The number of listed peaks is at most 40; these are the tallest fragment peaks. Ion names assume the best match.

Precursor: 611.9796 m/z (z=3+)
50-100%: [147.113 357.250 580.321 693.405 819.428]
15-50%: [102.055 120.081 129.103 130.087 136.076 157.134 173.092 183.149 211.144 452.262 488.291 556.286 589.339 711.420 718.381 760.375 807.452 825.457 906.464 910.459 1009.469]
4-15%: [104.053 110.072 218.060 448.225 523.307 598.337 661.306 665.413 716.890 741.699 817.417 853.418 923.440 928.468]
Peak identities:
147.113,y(1)
357.250,y(3)
488.291,y(4)
589.339,y(5)
718.381,y(6)
819.428,y(7)
906.464,y(8)
1009.469,y(9)
817.417,y(15)(2+)
598.337,b(6)
711.420,b(7)
825.457,b(8)
928.468,b(9)
129.103,y(1)-18
130.087,y(1)-17
452.262,b(4)-18
580.321,b(6)-18
693.405,b(7)-18
807.452,b(8)-18
910.459,b(9)-18
102.055,a(1)
173.092,a(2)
183.149,internal-PI-28
211.144,internal-PI
218.060,internal-NC
104.053,imm(M)
Possible sequences:
1) EALRAGLNCSTETMPIK	0.99
Bond coverage: 11 of 16
Source protein: Eukaryotic translation initiation factor 2 subunit 1 (Eif2s1, Q6ZWX6)
Measured neutral mass: 1832.917 Da
Residues the ladder does not order: E1-A2, L3-G6, P15-I16

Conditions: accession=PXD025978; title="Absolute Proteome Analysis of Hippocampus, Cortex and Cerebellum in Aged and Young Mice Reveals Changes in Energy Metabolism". The analysed material came from Mus musculus. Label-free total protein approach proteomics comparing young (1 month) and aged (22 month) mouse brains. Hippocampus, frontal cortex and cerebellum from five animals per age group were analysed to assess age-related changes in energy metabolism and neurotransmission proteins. Experimental condition: strain: C57BL/10J; extract: SDS lysate, MED FASP LysC and trypsin digest. The enzyme used for digestion was trypsin. How were the spectra acquired? On Q Exactive HF, using HCD.